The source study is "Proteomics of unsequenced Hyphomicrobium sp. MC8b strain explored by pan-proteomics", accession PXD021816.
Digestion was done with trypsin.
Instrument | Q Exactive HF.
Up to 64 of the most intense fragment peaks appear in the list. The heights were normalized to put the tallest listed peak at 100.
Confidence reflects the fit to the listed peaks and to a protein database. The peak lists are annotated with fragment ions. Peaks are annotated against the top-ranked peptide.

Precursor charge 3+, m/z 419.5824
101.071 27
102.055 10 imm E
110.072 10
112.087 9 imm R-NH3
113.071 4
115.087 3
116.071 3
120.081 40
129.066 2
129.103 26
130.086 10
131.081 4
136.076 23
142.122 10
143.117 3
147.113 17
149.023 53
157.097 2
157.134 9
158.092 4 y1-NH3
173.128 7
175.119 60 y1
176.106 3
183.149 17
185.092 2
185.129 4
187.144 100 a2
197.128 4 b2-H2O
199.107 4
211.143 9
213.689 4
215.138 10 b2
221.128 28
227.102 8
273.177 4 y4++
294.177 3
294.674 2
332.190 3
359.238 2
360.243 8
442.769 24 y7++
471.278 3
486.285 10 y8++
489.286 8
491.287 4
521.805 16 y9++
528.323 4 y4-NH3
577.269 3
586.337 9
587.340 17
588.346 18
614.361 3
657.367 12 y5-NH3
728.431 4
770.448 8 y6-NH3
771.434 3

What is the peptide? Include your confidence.
TIASPLETIRR, 99%

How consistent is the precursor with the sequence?
Theoretical m/z 419.5822; mass error +0.4 ppm.

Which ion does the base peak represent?
Assignment for m/z 187.144: a2, i.e. the first 2 residues (TI), charge 1+, minus CO.